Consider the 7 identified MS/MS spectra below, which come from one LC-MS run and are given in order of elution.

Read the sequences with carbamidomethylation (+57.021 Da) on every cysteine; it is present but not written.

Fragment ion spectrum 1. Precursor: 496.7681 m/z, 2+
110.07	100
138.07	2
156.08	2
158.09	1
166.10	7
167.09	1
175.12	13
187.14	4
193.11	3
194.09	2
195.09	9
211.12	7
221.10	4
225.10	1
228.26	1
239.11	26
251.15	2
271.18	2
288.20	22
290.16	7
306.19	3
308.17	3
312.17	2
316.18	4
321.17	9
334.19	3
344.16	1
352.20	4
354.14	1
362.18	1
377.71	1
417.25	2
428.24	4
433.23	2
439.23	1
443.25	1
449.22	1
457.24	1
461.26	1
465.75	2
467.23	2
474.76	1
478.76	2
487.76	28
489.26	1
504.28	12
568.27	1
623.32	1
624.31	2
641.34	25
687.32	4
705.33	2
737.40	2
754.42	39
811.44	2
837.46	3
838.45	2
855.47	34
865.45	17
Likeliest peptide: HTLHSEIR (almost certain)
Formula: C42H69N15O13
Bonds covered: 7 of 7
Ions assigned: {"imm(H)": 110.07, "y1-NH3": 158.09, "y1": 175.12, "a2": 211.12, "b2-H2O": 221.10, "int HS": 225.10, "b2": 239.11, "int LH": 251.15, "y2-NH3": 271.18, "y2": 288.20, "y5-H2O^2+": 312.17, "y5^2+": 321.17, "b3-H2O": 334.19, "b6-H2O^2+": 344.16, "b3": 352.20, "int HSE": 354.14, "y6^2+": 377.71, "y3": 417.25, "y7^2+": 428.24, "int TLHS": 439.23, "a4": 461.26, "int LHSE": 467.23, "prec-H2O^2+": 487.76, "b4": 489.26, "y4": 504.28, "y5-H2O": 623.32, "y5-NH3": 624.31, "y5": 641.34, "b6-H2O": 687.32, "b6": 705.33, "y6-NH3": 737.40, "y6": 754.42, "y7-H2O": 837.46, "y7-NH3": 838.45, "y7": 855.47}

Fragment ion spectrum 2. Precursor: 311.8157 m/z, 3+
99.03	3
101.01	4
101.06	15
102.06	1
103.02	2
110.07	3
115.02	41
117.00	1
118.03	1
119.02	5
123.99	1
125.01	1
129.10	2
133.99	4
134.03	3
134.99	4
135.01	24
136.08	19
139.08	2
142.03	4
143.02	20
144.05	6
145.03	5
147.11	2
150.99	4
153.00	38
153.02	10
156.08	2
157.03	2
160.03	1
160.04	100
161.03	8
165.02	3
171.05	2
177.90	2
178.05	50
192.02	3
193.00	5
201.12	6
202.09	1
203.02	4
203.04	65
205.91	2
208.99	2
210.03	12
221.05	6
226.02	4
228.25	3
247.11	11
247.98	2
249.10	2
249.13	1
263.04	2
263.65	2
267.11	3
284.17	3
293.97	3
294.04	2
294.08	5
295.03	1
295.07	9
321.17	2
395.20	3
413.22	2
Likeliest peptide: EYDLEHK (highly likely)
Formula: C41H60N10O15
Bonds covered: 5 of 6
Ions assigned: {"a1": 102.06, "imm(H)": 110.07, "y1-H2O": 129.10, "imm(Y)": 136.08, "y1": 147.11, "y4^2+": 263.65, "y2": 284.17, "y5^2+": 321.17, "y3-H2O": 395.20, "y3": 413.22}

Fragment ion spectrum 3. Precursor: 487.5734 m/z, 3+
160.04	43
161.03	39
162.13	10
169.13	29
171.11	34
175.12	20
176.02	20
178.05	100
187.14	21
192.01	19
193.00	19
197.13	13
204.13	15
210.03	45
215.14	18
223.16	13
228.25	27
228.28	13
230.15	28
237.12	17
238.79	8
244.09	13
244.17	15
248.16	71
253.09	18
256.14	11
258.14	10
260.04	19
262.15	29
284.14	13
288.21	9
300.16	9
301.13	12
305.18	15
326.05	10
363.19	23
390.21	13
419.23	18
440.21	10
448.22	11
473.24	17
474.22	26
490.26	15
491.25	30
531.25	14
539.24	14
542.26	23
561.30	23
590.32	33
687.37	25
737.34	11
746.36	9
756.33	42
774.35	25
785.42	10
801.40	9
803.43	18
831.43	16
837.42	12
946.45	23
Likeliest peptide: LTYHDGSPVQDTK (almost certain)
Formula: C63H97N17O23
Bonds covered: 9 of 12
Ions assigned: {"a2": 187.14, "b2-H2O": 197.13, "b2": 215.14, "y2-H2O": 230.15, "y4-H2O^2+": 237.12, "y2": 248.16, "y3": 363.19, "int PVQD": 440.21, "y4-H2O": 473.24, "y4-NH3": 474.22, "y4": 491.25, "y10^2+": 542.26, "y5": 590.32, "y6": 687.37, "b7-H2O": 756.33, "b7": 774.35, "y8": 831.43, "y9": 946.45}

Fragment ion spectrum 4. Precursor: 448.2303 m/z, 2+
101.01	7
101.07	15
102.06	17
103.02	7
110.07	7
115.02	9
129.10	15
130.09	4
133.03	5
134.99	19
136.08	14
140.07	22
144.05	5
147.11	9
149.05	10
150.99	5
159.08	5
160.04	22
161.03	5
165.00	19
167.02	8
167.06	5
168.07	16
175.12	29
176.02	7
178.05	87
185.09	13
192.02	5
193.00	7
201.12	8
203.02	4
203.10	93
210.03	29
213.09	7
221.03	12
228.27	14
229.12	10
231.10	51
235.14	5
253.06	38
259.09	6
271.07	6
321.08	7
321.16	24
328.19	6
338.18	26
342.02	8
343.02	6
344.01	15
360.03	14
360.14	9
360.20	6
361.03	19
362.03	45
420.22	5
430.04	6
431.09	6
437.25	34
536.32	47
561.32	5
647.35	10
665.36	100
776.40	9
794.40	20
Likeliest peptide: TEEVVYR (almost certain)
Formula: C39H62N10O14
Bonds covered: 6 of 6
Ions assigned: {"imm(E)": 102.06, "imm(Y)": 136.08, "y1": 175.12, "int EV-CO": 201.12, "a2": 203.10, "b2-H2O": 213.09, "int EV": 229.12, "b2": 231.10, "int EE": 259.09, "y2-NH3": 321.16, "y2": 338.18, "b3": 360.14, "y3-NH3": 420.22, "y3": 437.25, "y4": 536.32, "y5-H2O": 647.35, "y5": 665.36, "y6-H2O": 776.40, "y6": 794.40}

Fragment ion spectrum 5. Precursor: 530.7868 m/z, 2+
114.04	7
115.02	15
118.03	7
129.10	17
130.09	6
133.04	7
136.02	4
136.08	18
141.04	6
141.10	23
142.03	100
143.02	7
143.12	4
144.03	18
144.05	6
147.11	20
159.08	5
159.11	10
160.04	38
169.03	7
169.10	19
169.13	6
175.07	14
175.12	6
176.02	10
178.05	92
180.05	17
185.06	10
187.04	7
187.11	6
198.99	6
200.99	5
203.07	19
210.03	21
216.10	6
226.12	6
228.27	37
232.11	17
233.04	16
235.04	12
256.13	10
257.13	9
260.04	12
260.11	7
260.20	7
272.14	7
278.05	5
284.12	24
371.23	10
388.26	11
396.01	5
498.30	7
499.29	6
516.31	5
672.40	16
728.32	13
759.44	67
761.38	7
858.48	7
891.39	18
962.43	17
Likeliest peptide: DSVSGVQQLK (almost certain)
Formula: C44H77N13O17
Bonds covered: 6 of 9
Ions assigned: {"y1-H2O": 129.10, "y1-NH3": 130.09, "y1": 147.11, "a2": 175.07, "b2-H2O": 185.06, "b2": 203.07, "y2": 260.20, "b3-H2O": 284.12, "y3-NH3": 371.23, "y3": 388.26, "y4-NH3": 499.29, "y6": 672.40, "y7": 759.44}

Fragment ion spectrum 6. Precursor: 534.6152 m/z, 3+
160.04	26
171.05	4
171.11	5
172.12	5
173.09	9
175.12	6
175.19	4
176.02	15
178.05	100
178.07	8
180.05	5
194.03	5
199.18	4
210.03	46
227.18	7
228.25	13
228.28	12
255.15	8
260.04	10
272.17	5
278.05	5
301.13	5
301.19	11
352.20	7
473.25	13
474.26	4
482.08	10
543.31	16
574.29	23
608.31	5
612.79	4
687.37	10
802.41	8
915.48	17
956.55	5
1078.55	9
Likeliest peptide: TALTHYLDITSNPR (almost certain)
Formula: C70H112N20O23
Bonds covered: 10 of 13
Ions assigned: {"b2": 173.09, "y1": 175.12, "y2-NH3": 255.15, "y2": 272.17, "int LTH": 352.20, "y4": 473.25, "y5": 574.29, "y10^2+": 608.31, "y6": 687.37, "y7": 802.41, "y8": 915.48, "y9": 1078.55}

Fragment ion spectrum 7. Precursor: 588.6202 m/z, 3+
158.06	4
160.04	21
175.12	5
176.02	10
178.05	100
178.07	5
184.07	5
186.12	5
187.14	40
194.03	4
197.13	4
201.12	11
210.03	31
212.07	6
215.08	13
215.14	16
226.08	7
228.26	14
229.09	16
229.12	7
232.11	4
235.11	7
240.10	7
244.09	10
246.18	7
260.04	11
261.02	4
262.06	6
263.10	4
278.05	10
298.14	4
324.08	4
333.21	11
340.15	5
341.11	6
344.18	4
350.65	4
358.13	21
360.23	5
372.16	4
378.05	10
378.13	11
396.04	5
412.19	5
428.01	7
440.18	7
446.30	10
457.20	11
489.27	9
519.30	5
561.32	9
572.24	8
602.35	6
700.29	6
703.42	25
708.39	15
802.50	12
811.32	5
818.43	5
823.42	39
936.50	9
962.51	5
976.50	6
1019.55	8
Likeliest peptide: NNEVDQQLDFDLSVK (almost certain)
Formula: C75H118N20O29
Bonds covered: 12 of 14
Ions assigned: {"b2-NH3": 212.07, "y4-NH3^2+": 215.14, "b2": 229.09, "y2": 246.18, "y3": 333.21, "b3-NH3": 341.11, "b3": 358.13, "int DFD": 378.13, "b4-NH3": 440.18, "y4": 446.30, "b4": 457.20, "y5": 561.32, "b5": 572.24, "b6": 700.29, "y6": 708.39, "b7-NH3": 811.32, "y7": 823.42, "y8": 936.50}

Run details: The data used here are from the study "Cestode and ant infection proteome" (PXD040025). Source species: Temnothorax nylanderi. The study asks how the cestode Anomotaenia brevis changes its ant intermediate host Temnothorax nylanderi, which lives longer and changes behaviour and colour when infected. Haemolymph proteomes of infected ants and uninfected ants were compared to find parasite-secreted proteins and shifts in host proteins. Proteins were proteolysed with trypsin. MS instrument: Q Exactive HF | fragmentation: HCD.